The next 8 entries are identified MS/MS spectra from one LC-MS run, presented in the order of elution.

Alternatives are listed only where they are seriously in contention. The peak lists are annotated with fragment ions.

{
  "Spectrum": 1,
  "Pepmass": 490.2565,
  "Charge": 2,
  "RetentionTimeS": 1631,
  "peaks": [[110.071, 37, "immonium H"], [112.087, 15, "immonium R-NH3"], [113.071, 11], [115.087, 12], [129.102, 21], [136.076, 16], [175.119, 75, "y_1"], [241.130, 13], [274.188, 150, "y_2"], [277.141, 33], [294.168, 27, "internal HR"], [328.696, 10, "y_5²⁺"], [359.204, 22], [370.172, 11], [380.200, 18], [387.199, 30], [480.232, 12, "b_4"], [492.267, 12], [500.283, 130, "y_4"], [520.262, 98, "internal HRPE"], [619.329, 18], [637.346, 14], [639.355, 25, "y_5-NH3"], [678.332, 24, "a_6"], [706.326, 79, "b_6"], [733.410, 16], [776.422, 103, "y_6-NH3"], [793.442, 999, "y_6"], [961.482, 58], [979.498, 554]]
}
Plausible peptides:
  ADHRPEVR	98%
Monoisotopic mass: 978.4995 Da
Matched intensity: 67%
Cleavages seen: 5 of 7
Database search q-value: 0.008
Neutral mass: 978.498 Da

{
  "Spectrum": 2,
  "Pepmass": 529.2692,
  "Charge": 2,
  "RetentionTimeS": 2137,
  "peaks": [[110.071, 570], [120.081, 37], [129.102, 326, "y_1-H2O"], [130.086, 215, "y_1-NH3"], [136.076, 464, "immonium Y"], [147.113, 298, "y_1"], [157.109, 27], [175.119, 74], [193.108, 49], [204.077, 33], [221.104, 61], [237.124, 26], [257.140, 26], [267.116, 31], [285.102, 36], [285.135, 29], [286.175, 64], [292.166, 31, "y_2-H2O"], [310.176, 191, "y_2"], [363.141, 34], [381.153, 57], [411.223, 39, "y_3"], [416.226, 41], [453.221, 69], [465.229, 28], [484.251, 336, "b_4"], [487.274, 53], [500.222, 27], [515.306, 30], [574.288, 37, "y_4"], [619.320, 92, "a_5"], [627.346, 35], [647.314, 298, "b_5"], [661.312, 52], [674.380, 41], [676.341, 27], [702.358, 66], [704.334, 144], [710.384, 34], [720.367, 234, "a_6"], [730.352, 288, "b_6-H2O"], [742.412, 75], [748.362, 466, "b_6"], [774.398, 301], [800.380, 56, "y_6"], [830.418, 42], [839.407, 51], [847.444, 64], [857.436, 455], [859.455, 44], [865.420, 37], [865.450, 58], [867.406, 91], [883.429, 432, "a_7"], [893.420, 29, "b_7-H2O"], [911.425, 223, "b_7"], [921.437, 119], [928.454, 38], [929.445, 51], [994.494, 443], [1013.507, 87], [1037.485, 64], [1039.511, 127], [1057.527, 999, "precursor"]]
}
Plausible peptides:
  RTPEYTYK	99%
Monoisotopic mass: 1056.5240 Da
Matched intensity: 56%
Cleavages seen: 5 of 7
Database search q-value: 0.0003
Neutral mass: 1056.524 Da

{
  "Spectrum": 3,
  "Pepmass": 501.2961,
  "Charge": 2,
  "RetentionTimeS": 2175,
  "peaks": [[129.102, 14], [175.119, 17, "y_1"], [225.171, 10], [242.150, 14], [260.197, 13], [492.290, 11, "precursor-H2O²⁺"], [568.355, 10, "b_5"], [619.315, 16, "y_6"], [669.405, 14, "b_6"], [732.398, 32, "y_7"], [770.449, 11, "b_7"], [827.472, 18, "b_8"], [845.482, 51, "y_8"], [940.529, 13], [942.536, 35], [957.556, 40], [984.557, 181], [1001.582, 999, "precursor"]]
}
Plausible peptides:
  RLINATTGR	90%
Monoisotopic mass: 1000.5778 Da
Matched intensity: 79%
Cleavages seen: 7 of 8
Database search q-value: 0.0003
Neutral mass: 1000.578 Da

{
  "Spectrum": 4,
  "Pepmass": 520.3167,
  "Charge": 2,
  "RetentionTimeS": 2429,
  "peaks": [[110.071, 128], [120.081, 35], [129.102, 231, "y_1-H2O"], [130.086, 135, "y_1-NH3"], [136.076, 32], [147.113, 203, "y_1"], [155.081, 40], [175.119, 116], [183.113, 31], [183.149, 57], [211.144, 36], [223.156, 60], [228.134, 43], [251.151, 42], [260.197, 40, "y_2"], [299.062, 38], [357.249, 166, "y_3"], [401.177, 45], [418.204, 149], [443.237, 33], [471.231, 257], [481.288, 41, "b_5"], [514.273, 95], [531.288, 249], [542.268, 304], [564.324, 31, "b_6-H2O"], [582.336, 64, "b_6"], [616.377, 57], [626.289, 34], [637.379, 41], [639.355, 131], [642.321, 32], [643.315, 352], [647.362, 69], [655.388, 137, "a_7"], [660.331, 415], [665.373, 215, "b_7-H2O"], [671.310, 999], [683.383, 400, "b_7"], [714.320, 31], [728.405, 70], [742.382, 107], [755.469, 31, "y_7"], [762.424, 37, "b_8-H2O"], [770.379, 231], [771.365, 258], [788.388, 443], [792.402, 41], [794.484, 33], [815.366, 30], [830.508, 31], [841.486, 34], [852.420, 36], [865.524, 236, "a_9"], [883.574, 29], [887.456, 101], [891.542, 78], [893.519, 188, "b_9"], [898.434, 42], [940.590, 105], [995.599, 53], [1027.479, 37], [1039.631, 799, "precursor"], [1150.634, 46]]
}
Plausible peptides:
  GRAPVTTPLK	99%
Monoisotopic mass: 1038.6186 Da
Matched intensity: 34%
Cleavages seen: 6 of 9
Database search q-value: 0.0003
Neutral mass: 1038.619 Da
Apparently also in the isolation window: RGAGEAEVQEINER (3+), giving y_1 175.119, y_3 418.204, b_5 471.231, y_4 531.288, b_6 542.268, y_5 660.331, b_7 671.310, b_8 770.379, y_6 788.388, y_7 887.456, b_9 898.434, b_10 1027.479

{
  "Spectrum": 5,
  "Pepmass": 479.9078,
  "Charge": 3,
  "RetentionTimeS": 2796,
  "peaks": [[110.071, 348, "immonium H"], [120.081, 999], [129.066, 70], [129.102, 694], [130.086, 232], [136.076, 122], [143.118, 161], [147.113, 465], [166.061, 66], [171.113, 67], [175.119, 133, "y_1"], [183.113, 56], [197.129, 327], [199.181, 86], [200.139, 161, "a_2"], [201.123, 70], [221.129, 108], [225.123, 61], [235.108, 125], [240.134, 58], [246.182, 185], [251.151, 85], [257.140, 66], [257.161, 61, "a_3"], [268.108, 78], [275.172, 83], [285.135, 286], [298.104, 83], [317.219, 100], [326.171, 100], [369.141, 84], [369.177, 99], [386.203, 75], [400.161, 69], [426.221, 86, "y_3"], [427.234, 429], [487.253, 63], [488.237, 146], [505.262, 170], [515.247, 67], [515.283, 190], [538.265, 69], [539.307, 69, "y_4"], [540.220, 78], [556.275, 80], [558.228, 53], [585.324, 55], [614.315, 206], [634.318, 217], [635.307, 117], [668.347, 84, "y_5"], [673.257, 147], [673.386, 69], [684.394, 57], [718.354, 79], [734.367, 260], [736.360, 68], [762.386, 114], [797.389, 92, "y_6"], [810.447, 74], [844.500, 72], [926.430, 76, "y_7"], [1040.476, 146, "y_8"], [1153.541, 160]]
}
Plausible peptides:
  NLGLNEEEIHNR	90%
Monoisotopic mass: 1436.7008 Da
Matched intensity: 13%
Cleavages seen: 7 of 11
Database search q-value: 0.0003
Neutral mass: 1436.702 Da

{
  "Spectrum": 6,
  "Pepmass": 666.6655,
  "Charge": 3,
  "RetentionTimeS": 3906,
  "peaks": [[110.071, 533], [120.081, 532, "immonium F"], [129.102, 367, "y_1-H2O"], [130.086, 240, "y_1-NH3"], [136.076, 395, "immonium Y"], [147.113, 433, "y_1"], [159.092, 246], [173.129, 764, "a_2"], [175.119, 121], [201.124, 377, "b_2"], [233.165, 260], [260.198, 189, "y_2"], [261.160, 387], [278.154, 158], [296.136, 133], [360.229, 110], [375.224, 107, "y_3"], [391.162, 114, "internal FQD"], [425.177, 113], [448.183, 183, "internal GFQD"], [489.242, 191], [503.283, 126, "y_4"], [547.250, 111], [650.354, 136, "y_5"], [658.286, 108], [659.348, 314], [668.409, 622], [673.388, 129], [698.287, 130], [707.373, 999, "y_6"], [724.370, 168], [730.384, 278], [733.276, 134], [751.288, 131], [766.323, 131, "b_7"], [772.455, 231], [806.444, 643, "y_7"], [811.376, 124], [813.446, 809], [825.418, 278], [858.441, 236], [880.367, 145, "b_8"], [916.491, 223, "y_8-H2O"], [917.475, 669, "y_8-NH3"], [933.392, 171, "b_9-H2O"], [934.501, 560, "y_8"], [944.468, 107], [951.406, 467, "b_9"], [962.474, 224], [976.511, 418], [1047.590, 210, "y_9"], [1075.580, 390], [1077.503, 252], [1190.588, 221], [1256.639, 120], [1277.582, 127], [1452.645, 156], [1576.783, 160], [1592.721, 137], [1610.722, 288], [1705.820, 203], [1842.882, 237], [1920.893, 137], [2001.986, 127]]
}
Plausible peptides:
  TVETDGYNAIQVGFQDIK	99%
Monoisotopic mass: 1996.9742 Da
Matched intensity: 47%
Cleavages seen: 12 of 17
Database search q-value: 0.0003
Neutral mass: 1996.975 Da

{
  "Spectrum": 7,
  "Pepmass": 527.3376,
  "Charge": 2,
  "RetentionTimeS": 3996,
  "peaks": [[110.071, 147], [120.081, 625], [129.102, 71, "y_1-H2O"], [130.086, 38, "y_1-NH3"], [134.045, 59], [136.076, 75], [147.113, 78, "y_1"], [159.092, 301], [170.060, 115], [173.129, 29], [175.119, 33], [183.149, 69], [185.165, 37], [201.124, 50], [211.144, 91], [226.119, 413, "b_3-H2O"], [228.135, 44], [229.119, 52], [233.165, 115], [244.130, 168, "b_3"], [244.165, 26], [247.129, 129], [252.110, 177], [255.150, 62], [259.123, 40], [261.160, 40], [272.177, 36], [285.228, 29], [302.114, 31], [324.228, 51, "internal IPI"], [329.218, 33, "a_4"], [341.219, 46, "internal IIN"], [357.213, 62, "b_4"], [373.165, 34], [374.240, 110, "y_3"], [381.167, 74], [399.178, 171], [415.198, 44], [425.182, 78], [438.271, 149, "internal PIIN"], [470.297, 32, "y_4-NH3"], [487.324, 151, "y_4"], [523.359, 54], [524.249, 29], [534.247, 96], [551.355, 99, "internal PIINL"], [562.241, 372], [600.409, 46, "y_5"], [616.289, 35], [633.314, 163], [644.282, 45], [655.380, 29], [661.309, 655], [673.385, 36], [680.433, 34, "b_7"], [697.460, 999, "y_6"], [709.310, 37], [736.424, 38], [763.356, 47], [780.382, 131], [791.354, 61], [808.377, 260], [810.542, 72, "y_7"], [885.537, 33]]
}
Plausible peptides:
  GSVIPIINLK	99%
Monoisotopic mass: 1052.6594 Da
Matched intensity: 35%
Cleavages seen: 6 of 9
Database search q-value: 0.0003
Neutral mass: 1052.661 Da

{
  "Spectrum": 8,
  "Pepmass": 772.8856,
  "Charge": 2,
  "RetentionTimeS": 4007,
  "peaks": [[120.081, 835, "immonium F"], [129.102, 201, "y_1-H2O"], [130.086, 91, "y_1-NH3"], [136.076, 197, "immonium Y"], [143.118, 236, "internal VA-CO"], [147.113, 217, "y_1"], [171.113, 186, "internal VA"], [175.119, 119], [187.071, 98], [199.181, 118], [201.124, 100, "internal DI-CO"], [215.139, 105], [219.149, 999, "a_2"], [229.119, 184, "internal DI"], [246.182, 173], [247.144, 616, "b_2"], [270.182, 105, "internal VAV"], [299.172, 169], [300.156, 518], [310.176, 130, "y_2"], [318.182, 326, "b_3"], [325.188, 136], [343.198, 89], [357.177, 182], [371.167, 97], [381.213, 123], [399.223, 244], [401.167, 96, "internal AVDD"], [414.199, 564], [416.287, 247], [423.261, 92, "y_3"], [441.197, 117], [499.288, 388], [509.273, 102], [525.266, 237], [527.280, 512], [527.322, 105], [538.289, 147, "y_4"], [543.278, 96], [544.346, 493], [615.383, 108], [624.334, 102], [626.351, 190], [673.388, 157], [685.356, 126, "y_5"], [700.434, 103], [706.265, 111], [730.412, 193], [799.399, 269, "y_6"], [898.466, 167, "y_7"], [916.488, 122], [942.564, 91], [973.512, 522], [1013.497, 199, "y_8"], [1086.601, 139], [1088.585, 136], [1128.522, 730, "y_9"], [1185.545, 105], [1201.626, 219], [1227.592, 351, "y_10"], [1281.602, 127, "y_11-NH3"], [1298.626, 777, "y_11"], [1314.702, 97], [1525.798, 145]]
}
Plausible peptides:
  FVAVDDVNFDIYK	99%
Monoisotopic mass: 1543.7559 Da
Matched intensity: 50%
Cleavages seen: 11 of 12
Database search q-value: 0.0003
Neutral mass: 1543.757 Da

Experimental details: Protease for the digest: trypsin. Which instrument? Orbitrap Exploris 480.